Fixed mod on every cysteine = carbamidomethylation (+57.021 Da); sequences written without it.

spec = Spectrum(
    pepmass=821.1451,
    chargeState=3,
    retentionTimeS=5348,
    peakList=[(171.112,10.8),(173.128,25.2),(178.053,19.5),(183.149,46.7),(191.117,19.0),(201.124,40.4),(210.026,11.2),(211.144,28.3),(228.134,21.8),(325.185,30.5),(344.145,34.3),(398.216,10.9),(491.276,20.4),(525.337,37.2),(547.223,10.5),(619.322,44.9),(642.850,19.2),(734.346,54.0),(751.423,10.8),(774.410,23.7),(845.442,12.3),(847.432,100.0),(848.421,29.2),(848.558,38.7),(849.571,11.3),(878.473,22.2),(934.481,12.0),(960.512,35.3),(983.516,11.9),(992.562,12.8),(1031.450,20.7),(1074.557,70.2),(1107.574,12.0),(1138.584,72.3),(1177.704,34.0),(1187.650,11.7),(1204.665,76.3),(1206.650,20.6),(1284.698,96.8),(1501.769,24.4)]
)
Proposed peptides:
1. SPIKVPLLLSEPINIIDALEMR | 90%
Precursor mass error: +4.4 ppm; Matched intensity: 59%; Backbone bonds with an ion: 9 of 21; Precursor neutral mass: 2460.413 Da; Order not fixed by the main ion series: S1-V5, P6-L8, L9-E11, A18-R22
Peaks accounted for: 173.128 = int LS-CO | 183.149 = int PI-CO | 201.124 = int LS | 211.144 = int PI | 228.134 = int IN | 325.185 = int PIN | 525.337 = b5 | 619.322 = y5 | 642.850 = y11²⁺ | 734.346 = y6 | 847.432 = y7 | 848.558 = b8 | 960.512 = y8 | 1074.557 = y9 | 1177.704 = b11 | 1187.650 = y10 | 1284.698 = y11

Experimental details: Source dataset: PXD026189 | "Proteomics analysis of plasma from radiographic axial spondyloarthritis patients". This sample is of Homo sapiens origin. Conditions of this sample: material: depleted plasma; time: baseline; treatment: none (pre-treatment); clinical group: axial spondyloarthritis, responder. The peptides come from proteins digested with trypsin. For these measurements the instrument was Q Exactive HF.